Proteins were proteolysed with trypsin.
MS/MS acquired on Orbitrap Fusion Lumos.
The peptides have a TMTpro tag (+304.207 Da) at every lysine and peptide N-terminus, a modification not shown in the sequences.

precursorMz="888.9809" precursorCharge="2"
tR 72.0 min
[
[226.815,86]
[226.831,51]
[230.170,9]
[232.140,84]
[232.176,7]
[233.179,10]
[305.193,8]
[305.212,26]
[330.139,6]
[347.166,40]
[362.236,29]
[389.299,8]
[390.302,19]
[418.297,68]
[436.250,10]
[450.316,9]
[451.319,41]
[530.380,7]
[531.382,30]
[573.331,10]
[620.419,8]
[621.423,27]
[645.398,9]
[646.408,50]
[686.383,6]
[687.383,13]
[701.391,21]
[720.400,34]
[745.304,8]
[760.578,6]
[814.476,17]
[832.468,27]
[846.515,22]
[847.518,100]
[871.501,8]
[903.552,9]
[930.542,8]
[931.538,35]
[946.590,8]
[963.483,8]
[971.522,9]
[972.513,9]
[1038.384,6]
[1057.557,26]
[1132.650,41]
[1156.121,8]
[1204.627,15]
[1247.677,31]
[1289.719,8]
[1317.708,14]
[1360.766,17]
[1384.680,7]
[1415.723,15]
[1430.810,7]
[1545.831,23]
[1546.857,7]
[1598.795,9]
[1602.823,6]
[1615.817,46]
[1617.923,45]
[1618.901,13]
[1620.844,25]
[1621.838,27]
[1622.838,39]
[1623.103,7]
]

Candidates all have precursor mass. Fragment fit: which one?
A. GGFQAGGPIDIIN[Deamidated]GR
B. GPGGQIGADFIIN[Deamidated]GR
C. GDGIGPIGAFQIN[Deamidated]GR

Answer: B
Count the b and y ions that match: 10 for A, 16 for B and 8 for C.

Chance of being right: 99%
Matched peaks:
mz,ion
232.140,y2
347.166,y3
720.400,y6
963.483,y9
1415.723,y14
362.236,b1
573.331,b4
701.391,b5
814.476,b6
871.501,b7
1057.557,b9
1204.627,b10
1317.708,b11
1430.810,b12
1545.831,b13
1602.823,b14
330.139,y3-NH3
1289.719,a11
305.212,tag ion